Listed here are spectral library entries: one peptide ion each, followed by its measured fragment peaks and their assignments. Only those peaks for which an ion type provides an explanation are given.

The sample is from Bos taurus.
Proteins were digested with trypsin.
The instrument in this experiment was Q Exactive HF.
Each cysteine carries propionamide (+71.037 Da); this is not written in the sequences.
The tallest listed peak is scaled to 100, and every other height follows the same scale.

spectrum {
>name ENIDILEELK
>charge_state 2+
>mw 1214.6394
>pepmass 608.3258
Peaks
84.045 / 22.0 (Imm-E-H2O)
84.081 / 4.2 (Imm-K-NH3)
86.097 / 100.0 (Imm-L/I)
102.055 / 20.9 (a1)
129.102 / 10.4 (y1-H2O)
130.086 / 6.3 (y1-NH3)
147.113 / 16.7 (y1)
199.181 / 1.9 (internal IL-CO)
200.139 / 7.4 (internal NI-CO)
201.123 / 9.1 (internal ID-CO)
215.139 / 3.5 (internal LE-CO)
216.098 / 6.5 (a2)
226.082 / 50.7 (b2-H2O)
227.066 / 6.6 (b2-NH3)
227.174 / 1.8 (internal IL)
228.135 / 2.6 (internal NI)
229.118 / 20.7 (internal ID)
242.185 / 4.2 (y2-H2O)
243.133 / 9.5 (internal LE)
244.092 / 63.8 (b2)
259.092 / 4.4 (internal EE)
260.196 / 28.2 (y2)
339.166 / 25.2 (b3-H2O)
342.202 / 9.5 (internal IDI)
357.176 / 4.5 (b3)
371.228 / 17.1 (y3-H2O)
372.176 / 19.6 (internal LEE)
389.239 / 17.3 (y3)
454.192 / 38.6 (b4-H2O)
455.177 / 8.8 (b4-NH3)
471.243 / 5.7 (internal DILE)
472.205 / 3.7 (b4)
485.258 / 9.4 (internal ILEE)
500.271 / 8.7 (y4-H2O)
518.281 / 33.4 (y4)
567.276 / 5.1 (b5-H2O)
568.263 / 1.9 (b5-NH3)
631.365 / 72.5 (y5)
744.448 / 40.3 (y6)
841.465 / 3.2 (y7-H2O)
859.474 / 72.5 (y7)
972.559 / 22.1 (y8)
}
P(correct): 99%

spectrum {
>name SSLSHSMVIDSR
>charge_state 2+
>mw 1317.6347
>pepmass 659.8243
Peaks
110.071 / 22.9 (Imm-H)
175.119 / 18.5 (y1)
225.097 / 9.8 (internal SH)
262.151 / 100.0 (y2)
270.145 / 14.1 (b3-H2O)
472.733 / 14.0 (y8(2+))
581.268 / 13.3 (b6-H2O)
650.822 / 13.4 (precursor-H2O(2+))
720.369 / 16.5 (y6)
807.405 / 46.7 (y7)
944.454 / 16.1 (y8)
1031.502 / 17.9 (y9)
1057.496 / 16.1 (b10)
}
P(correct): 99%

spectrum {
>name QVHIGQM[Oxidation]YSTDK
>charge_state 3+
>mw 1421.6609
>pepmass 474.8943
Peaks
101.071 / 10.8 (a1)
110.072 / 15.0 (Imm-H)
129.102 / 29.7 (y1-H2O)
130.086 / 17.5 (y1-NH3)
136.076 / 30.6 (Imm-Y)
147.113 / 49.1 (y1)
171.113 / 6.4 (internal IG)
244.129 / 20.1 (y2-H2O)
262.139 / 100.0 (y2)
323.178 / 10.1 (b6-H2O(2+))
323.670 / 7.1 (b6-NH3(2+))
347.183 / 17.0 (b3-H2O)
348.168 / 23.7 (b3-NH3)
363.185 / 7.9 (y3)
365.192 / 8.8 (b3)
450.222 / 22.9 (y4)
535.296 / 11.1 (b5)
613.284 / 28.0 (y5)
646.338 / 18.1 (b6-NH3)
663.363 / 11.9 (b6)
760.316 / 9.7 (y6)
}
P(correct): 99%

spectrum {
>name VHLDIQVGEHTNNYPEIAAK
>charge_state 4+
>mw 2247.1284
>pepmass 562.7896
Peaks
199.107 / 4.7 (internal PE-CO)
200.139 / 4.2 (y2-H2O)
209.140 / 6.7 (a2)
218.149 / 12.2 (y2)
227.102 / 25.1 (internal PE)
237.134 / 51.4 (b2)
289.186 / 16.0 (y3)
314.686 / 24.6 (y6(2+))
340.186 / 7.8 (internal PEI)
350.218 / 19.5 (b3)
366.178 / 6.3 (internal HLD)
402.270 / 19.6 (y4)
411.223 / 11.5 (internal PEIA)
465.244 / 28.9 (b4)
467.202 / 5.0 (internal HTNN)
482.262 / 8.2 (internal PEIAA)
531.312 / 11.1 (y5)
564.790 / 4.6 (b10(2+))
578.324 / 21.3 (b5)
615.313 / 4.9 (b11(2+))
628.365 / 100.0 (y6)
672.339 / 14.3 (b12(2+))
706.391 / 19.2 (b6)
713.829 / 6.1 (y13-NH3(2+))
720.852 / 7.8 (b13-NH3(2+))
722.335 / 4.9 (y13(2+))
729.357 / 32.3 (b13(2+))
763.368 / 5.3 (y14-NH3(2+))
771.878 / 8.5 (y14(2+))
}
P(correct): 99%